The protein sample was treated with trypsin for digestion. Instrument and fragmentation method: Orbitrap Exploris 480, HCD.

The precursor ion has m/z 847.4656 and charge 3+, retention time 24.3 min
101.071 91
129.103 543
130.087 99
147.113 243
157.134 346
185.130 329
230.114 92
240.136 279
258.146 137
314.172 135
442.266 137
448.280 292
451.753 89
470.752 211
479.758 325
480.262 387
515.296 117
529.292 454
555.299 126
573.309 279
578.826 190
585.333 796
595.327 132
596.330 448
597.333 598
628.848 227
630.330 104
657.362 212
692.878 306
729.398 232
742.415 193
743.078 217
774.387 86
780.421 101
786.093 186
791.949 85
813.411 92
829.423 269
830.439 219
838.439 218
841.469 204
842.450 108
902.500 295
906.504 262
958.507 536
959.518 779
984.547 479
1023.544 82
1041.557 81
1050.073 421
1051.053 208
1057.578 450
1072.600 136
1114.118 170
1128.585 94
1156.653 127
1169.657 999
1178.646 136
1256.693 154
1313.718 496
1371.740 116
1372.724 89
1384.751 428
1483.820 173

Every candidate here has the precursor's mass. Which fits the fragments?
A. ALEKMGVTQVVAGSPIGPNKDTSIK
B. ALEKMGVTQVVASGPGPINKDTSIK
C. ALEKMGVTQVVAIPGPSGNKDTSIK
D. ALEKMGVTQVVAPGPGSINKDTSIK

Chosen: A (ALEKMGVTQVVAGSPIGPNKDTSIK). Matching b and y ions: 37 for A, 31 for B, 27 for C and 27 for D.

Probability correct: 0.99
Peak identities:
y1 147.113
y4 448.280
y8 902.500
y8 2+ 451.753
y9 959.518
y9 2+ 480.262
y10 1072.600
y11 1169.657
y11 2+ 585.333
y12 1256.693
y12 2+ 628.848
y13 1313.718
y13 2+ 657.362
y14 1384.751
y14 2+ 692.878
y15 1483.820
y15 2+ 742.415
y16 2+ 791.949
y18 2+ 906.504
y20 2+ 984.547
y21 2+ 1050.073
y22 2+ 1114.118
y22 3+ 743.078
y23 2+ 1178.646
y23 3+ 786.093
b2 185.130
b3 314.172
b4 442.266
b5 573.309
b6 630.330
b7 729.398
b8 830.439
b9 958.507
b9 2+ 479.758
b10 1057.578
b10 2+ 529.292
b11 1156.653
b11 2+ 578.826
b14 1371.740
y1-H2O 129.103
y1-NH3 130.087
y21-NH3 2+ 1041.557
b5-H2O 555.299
b9-H2O 2+ 470.752
a2 157.134
precursor-H2O 3+ 841.469
int. TQ 230.114
int. EK-H2O 240.136
int. EK 258.146
imm Q 101.071